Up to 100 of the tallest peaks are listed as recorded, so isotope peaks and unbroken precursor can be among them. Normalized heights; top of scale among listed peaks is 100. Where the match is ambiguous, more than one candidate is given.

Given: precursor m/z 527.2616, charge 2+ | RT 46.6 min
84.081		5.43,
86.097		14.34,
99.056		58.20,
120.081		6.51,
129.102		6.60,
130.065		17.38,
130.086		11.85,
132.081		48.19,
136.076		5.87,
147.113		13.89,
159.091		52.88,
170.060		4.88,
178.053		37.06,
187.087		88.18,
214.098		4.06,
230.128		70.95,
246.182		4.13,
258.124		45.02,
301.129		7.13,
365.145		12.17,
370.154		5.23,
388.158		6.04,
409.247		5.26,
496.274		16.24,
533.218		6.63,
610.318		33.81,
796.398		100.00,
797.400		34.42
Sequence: AWWNSYVK
ID confidence: 99%
Modified residues: none; Chemical formula: C52H68N12O12; Precursor mass error: +0.6 ppm; Explained intensity: 59%; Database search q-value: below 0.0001; Organism: Amycolatopsis mediterranei; Precursor neutral mass: 1052.509 Da; Order not shown by the fragments: A1-W2
Assignments: 84.081 (imm(K-NH3)) | 129.102 (y1-H2O) | 130.086 (y1-NH3) | 136.076 (imm(Y)) | 147.113 (y1) | 159.091 (imm(W)) | 230.128 (a2) | 246.182 (y2) | 258.124 (b2) | 301.129 (internal-WN) | 365.145 (internal-NSY) | 409.247 (y3) | 496.274 (y4) | 610.318 (y5) | 796.398 (y6) | 797.400 (y6 isotope)

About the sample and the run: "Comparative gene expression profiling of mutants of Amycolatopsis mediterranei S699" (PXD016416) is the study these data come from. Origin (species): Amycolatopsis mediterranei S699. Experimental condition: material: cells. The sample was digested using trypsin. Note that the instrument was Q Exactive.